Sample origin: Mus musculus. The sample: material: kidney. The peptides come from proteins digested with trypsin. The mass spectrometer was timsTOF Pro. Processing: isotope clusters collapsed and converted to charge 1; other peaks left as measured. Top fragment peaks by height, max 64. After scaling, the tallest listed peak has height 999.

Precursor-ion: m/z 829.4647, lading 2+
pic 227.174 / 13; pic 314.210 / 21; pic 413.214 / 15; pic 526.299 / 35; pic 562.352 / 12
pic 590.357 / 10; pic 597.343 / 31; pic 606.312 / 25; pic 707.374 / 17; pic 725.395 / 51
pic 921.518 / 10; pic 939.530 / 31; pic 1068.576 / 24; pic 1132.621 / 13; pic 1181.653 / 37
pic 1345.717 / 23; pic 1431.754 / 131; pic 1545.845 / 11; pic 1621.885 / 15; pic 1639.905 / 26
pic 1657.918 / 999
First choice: LLSYLEK(hib)QALEHK
Confidence in the match: 0.90
Modified residues: hydroxyisobutyrylation on K7
Formula: C76H124N18O23
Theoretical neutral mass: 1656.9087 Da
Intensity explained: 93%
Cleavages seen: 9 of 12
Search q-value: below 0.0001
Taxon: Mus musculus
Precursor neutral mass: 1656.915 Da
Peaks accounted for:
413.214 y3
526.299 y4
597.343 y5
725.395 y6
939.530 y7
1068.576 y8
1181.653 y9
1431.754 y11
227.174 b2
314.210 b3
590.357 b5
1132.621 b9
707.374 y6-H2O
921.518 y7-H2O
1657.918 parent